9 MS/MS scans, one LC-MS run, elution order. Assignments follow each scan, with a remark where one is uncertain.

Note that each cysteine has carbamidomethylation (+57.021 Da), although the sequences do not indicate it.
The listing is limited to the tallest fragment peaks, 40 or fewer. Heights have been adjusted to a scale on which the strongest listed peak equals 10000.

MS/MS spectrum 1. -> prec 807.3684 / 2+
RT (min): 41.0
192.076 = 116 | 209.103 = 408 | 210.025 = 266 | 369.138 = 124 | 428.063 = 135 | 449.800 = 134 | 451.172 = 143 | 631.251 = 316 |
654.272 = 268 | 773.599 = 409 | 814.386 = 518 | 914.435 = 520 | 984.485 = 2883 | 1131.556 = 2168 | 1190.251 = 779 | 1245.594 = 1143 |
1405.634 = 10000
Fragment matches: 814.386: y6, 984.485: y8 +AV, 1131.556: y9 +F, 1245.594: y10 +N, 1405.634: y11 +C, 209.103: b2 +AH, 369.138: b3 +C
Candidate: AHCNFAVNSYFQR
Estimated probability: 0.90
Mass error: +1.1 ppm

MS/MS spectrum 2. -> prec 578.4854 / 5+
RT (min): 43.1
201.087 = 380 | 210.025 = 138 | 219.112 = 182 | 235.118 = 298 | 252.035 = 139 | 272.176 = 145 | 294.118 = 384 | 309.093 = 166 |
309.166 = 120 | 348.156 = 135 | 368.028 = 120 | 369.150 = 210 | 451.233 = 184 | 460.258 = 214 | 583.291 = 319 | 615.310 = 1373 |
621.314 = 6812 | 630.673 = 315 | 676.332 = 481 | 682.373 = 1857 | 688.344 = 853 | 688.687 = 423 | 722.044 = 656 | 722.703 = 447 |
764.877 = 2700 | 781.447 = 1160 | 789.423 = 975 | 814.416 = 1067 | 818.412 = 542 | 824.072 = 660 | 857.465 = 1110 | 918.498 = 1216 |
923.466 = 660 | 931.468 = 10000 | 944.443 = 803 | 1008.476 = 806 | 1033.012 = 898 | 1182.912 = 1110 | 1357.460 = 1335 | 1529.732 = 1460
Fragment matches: 682.373: y6, 781.447: y7 +V, 918.498: y8 +H, 764.877: y14²⁺, 814.416: y15²⁺ +V, 931.468: y17²⁺ +PH, 621.314: y17³⁺, 824.072: y23³⁺, 201.087: b2 +AE, 348.156: b3 +F, 615.310: y11-H2O²⁺, 219.112: internal-FA, 235.118: internal-PH
Candidate: AEFAGSYTSLPHVHGSNTNHVTSVTFK
Estimated probability: 0.90
Mass error: +0.6 ppm

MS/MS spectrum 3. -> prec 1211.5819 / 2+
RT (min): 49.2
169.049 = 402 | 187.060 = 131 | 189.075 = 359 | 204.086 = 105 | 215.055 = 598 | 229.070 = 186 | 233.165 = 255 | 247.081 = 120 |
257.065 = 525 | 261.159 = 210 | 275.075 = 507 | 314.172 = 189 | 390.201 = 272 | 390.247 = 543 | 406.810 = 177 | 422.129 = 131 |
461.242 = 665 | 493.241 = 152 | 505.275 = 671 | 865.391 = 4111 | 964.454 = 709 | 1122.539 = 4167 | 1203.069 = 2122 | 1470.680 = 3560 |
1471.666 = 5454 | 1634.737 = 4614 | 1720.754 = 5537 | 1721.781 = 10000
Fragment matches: 390.247: y3 +SKR, 505.275: y4 +D, 865.391: y8, 964.454: y9 +V, 1122.539: y11 +GT, 1470.680: y14 +SNF, 1720.754: y16 +SY, 261.159: b2 +FL, 390.201: b3 +E, 461.242: b4 +A, 233.165: a2, 1203.069: prec-NH3²⁺, 314.172: internal-LEA
Candidate: FLEALQSYSNFGTVGSTDDSKR
Estimated probability: 0.90
Mass error: +1.8 ppm

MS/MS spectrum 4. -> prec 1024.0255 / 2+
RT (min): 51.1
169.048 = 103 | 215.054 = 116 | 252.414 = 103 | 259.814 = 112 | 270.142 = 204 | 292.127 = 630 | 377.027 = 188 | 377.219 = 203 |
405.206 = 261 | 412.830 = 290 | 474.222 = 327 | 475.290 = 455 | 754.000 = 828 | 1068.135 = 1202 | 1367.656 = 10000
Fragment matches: 475.290: y5, 1367.656: y13, 292.127: b3 +SFG, 405.206: b4 +L, 377.219: a4
Candidate: SFGLFKPDLSTTYDAGLSK
Estimated probability: 0.60
Close rivals: anything else (0.40)

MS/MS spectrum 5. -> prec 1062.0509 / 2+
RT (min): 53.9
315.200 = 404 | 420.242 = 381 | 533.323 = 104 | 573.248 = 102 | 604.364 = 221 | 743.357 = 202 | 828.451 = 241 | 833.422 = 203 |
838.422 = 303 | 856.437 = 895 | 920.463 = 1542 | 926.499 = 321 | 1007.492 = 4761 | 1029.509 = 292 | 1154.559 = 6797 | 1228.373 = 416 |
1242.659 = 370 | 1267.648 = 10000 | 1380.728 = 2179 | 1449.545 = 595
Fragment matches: 420.242: y4, 533.323: y5 +I, 604.364: y6 +A, 833.422: y8 +ND, 920.463: y9 +S, 1007.492: y10 +S, 1154.559: y11 +F, 1267.648: y12 +L, 1380.728: y13 +I, 743.357: b7, 856.437: b8 +I, 838.422: b8-H2O
Candidate: GLLESDQILFSSNDAIATTK
Estimated probability: 0.90
Mass error: +3.7 ppm

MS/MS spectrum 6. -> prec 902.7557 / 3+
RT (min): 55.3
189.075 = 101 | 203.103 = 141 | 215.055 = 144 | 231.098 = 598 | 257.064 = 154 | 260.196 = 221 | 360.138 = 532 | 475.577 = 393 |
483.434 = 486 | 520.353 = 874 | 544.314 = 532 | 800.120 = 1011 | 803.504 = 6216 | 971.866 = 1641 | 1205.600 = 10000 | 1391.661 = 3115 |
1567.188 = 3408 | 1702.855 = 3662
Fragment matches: 260.196: y2 +IK, 520.353: y4 +FI, 803.504: y7 +PSV, 1205.600: y11, 1391.661: y12 +W, 231.098: b2 +TE, 360.138: b3 +E, 203.103: a2, 544.314: internal-PSVFI
Candidate: TEELVTADNGGNGGWGDDDPSVFIIK
Estimated probability: 0.90
Mass error: -0.1 ppm

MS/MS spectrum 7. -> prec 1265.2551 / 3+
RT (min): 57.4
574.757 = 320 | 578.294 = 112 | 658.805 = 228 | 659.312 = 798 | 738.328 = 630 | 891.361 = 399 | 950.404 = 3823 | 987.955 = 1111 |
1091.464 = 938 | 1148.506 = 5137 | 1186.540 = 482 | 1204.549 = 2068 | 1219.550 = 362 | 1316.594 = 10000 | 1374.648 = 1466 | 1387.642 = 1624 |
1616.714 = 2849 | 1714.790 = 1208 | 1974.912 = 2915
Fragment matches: 578.294: y5, 738.328: y6 +C, 950.404: y8 +PD, 1148.506: y10 +PT, 574.757: y10²⁺, 1219.550: y11 +A, 1316.594: y12 +P, 658.805: y12²⁺, 1387.642: y13 +A, 1714.790: y17, 1974.912: y19 +PY, 987.955: y19²⁺, 891.361: b7, 1091.464: b9 +SL, 1204.549: b10 +I, 1374.648: b12 +GL, 1186.540: b10-H2O
Candidate: DKEECTQSLIGLATCLPYVGGNAPAPTPDCCTGLK
Estimated probability: 0.90
Mass error: -0.9 ppm

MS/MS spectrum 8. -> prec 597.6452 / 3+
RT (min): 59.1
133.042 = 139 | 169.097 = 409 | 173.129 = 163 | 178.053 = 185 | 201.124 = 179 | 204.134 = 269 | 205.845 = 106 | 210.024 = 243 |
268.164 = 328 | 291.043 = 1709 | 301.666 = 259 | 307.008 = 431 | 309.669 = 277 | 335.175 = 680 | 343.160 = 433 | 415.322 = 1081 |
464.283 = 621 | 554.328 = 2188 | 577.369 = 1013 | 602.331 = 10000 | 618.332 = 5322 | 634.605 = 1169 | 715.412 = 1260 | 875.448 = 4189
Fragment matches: 204.134: y2 +GK, 335.175: y3 +M, 602.331: y6 +PAV, 301.666: y6²⁺, 715.412: y7 +L, 875.448: y8 +C, 201.124: b2 +VT, 173.129: a2, 169.097: internal-PA, 268.164: internal-PAV, 343.160: internal-IND, 133.042: imm(C(cam))
Candidate: VTINDLM(ox)LCLPAVMGK
Estimated probability: 0.90
Mass error: -0.1 ppm

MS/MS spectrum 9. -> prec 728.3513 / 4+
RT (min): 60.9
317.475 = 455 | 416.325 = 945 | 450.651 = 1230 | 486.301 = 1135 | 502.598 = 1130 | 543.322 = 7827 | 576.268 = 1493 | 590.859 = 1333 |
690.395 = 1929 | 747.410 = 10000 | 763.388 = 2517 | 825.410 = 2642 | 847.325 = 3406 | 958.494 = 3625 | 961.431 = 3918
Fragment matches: 486.301: y4, 543.322: y5 +G, 690.395: y6 +F, 747.410: y7 +G
Candidate: TALWYWMNNCHSLITSGQGFGPTIR
Estimated probability: 0.60
Close rivals: anything else (0.40)

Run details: Proteins were cut into peptides with trypsin. Acquisition was done on Q Exactive.